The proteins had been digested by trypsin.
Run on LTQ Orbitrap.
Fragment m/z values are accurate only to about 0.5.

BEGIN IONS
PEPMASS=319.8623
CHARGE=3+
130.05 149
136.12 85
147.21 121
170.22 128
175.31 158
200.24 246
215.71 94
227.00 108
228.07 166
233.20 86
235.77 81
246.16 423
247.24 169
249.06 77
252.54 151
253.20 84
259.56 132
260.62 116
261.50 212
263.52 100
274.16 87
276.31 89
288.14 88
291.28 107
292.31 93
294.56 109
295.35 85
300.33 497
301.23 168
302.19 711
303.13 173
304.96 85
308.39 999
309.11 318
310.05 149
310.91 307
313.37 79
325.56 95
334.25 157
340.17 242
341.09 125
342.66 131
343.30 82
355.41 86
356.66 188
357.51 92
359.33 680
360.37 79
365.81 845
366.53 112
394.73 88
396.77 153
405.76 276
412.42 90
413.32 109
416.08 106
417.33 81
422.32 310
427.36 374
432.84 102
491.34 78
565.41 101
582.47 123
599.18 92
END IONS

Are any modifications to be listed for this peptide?
No, there is none to report.

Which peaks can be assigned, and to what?
147.21: y1
246.16: y2
359.33: y3
365.81: y6++
422.32: y7++
228.07: b2
300.33: b5++
235.77: b4++ or y4-H2O++
360.37: y3 13C

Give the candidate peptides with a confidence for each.
NLKNEIVK
P(correct): 99%
Close rivals: none

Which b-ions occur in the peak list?
b2 and b5.

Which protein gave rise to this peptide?
Coatomer subunit alpha-1 (Os03g0711400, Q9AUR8), residues 440 to 447 (not unique: other genes encoding it, 2).

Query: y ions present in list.
y1, y2, y3, y6 and y7.